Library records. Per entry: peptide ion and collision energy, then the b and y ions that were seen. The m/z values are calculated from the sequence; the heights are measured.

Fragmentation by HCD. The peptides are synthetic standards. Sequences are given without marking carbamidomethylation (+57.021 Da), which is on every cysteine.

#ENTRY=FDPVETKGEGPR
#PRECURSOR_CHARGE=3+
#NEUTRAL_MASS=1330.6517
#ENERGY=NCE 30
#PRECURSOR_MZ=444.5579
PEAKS
1) 535.29 : 100 "y10^2"
2) 873.44 : 46 "y8"
3) 515.26 : 44 "y5"
4) 486.76 : 42 "y9^2"
5) 329.19 : 32 "y3"
6) 744.40 : 28 "y7"
7) 263.10 : 24 "b2"
8) 437.22 : 24 "y8^2"
9) 874.43 : 17 "b8"
10) 372.70 : 14 "y7^2"
11) 643.35 : 14 "y6"
12) 592.80 : 12 "y11^2"
13) 972.51 : 10 "y9"
14) 437.72 : 9 "b8^2"
15) 322.18 : 5 "y6^2"
16) 175.12 : 4 "y1"
17) 458.24 : 4 "y4"
18) 272.17 : 2 "y2"
19) 409.21 : 2 "b7^2"

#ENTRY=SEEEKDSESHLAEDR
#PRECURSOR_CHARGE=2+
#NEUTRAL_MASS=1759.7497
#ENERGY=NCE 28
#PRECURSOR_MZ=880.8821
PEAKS
1) 1158.50 : 100 "y10"
2) 772.84 : 82 "y13^2"
3) 1043.48 : 80 "y9"
4) 708.32 : 65 "y12^2"
5) 490.23 : 48 "y4"
6) 827.40 : 48 "y7"
7) 175.12 : 47 "y1"
8) 643.80 : 46 "y11^2"
9) 718.29 : 46 "b6"
10) 290.15 : 44 "y2"
11) 217.08 : 27 "b2"
12) 1286.60 : 27 "y11"
13) 603.31 : 26 "y5"
14) 740.37 : 24 "y6"
15) 1271.54 : 24 "b11"
16) 1471.62 : 22 "b13"
17) 475.17 : 21 "b4"
18) 934.36 : 19 "b8"
19) 346.12 : 16 "b3"
20) 419.19 : 16 "y3"
21) 1586.65 : 16 "b14"
22) 956.44 : 10 "y8"
23) 1342.58 : 8 "b12"
24) 805.32 : 6 "b7"
25) 837.37 : 5 "y14^2"

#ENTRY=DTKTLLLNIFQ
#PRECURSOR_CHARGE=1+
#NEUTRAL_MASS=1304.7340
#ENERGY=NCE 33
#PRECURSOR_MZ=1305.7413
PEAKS
1) 672.39 : 100 "b6"
2) 559.31 : 79 "b5"
3) 785.48 : 77 "b7"
4) 899.52 : 52 "b8"
5) 446.22 : 50 "b4"
6) 1012.60 : 48 "b9"
7) 294.14 : 34 "y2"
8) 345.18 : 24 "b3"
9) 1159.67 : 13 "b10"
10) 147.08 : 10 "y1"
11) 634.36 : 8 "y5"
12) 521.27 : 6 "y4"
13) 407.23 : 5 "y3"
14) 747.44 : 5 "y6"
15) 217.08 : 4 "b2"
16) 1190.71 : 4 "y10"
17) 1089.67 : 3 "y9"

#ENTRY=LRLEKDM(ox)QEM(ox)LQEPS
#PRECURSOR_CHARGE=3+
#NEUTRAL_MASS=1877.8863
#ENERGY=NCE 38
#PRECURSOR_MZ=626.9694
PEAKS
1) 203.10 : 100 "y2"
2) 512.32 : 11 "b4"
3) 580.29 : 7 "b9^2"
4) 653.81 : 7 "b10^2"
5) 755.44 : 7 "b6"
6) 106.05 : 6 "y1"
7) 270.19 : 6 "b2"
8) 515.77 : 4 "b8^2"
9) 640.41 : 3 "b5"
10) 383.28 : 2 "b3"
11) 902.48 : 1 "b7"
12) 1030.54 : 1 "b8"
13) 1159.58 : 1 "b9"

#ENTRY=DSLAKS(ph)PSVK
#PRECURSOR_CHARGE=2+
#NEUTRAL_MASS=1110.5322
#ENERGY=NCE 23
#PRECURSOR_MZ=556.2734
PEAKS
1) 430.27 : 100 "y4"
2) 498.76 : 58 "y9^2"
3) 796.40 : 55 "y7"
4) 682.28 : 49 "b6"
5) 455.24 : 46 "y8^2"
6) 725.36 : 35 "y6"
7) 147.11 : 26 "y1"
8) 387.19 : 26 "b4"
9) 316.15 : 21 "b3"
10) 597.26 : 17 "y5"
11) 965.43 : 16 "b9"
12) 246.18 : 13 "y2"
13) 515.28 : 10 "b5"
14) 203.07 : 8 "b2"
15) 398.70 : 7 "y7^2"
16) 909.48 : 6 "y8"
17) 866.37 : 5 "b8"

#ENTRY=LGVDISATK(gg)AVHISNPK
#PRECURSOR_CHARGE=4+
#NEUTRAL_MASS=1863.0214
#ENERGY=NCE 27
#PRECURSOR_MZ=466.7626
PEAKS
1) 683.88 : 100 "y12^2"
2) 640.36 : 53 "y11^2"
3) 604.84 : 52 "y10^2"
4) 797.93 : 35 "y14^2"
5) 554.32 : 29 "y9^2"
6) 385.21 : 24 "b4"
7) 740.42 : 16 "y13^2"
8) 244.17 : 15 "y2"
9) 695.38 : 15 "y6"
10) 558.32 : 14 "y5"
11) 171.11 : 13 "b2"
12) 147.11 : 12 "y1"
13) 445.24 : 11 "y4"
14) 865.49 : 10 "y8"
15) 794.45 : 8 "y7"
16) 433.25 : 7 "y8^2"
17) 498.29 : 7 "b5"
18) 584.32 : 7 "y16^3"
19) 403.56 : 6 "y10^3"
20) 585.32 : 6 "b6"
21) 358.21 : 5 "y3"
22) 456.25 : 5 "y12^3"
23) 493.95 : 5 "y13^3"
24) 348.20 : 4 "y6^2"
25) 532.29 : 4 "y14^3"
26) 565.31 : 4 "y15^3"
27) 270.18 : 2 "b3"
28) 436.24 : 2 "b12^3"
29) 573.31 : 2 "b16^3"
30) 656.36 : 2 "b7"
31) 369.88 : 1 "y9^3"
32) 397.73 : 1 "y7^2"
33) 500.28 : 1 "b9^2"
34) 1107.63 : 1 "y9"

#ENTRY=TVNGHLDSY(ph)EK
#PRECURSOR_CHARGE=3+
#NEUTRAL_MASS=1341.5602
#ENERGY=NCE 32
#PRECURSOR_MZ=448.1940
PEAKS
1) 486.20 : 100 "y7^2"
2) 834.33 : 97 "y6"
3) 721.24 : 96 "y5"
4) 571.73 : 86 "y9^2"
5) 606.22 : 63 "y4"
6) 514.71 : 40 "y8^2"
7) 201.12 : 30 "b2"
8) 147.11 : 29 "y1"
9) 519.19 : 17 "y3"
10) 621.26 : 17 "y10^2"
11) 276.16 : 13 "y2"
12) 509.25 : 8 "b5"
13) 971.39 : 8 "y7"
14) 1028.41 : 6 "y8"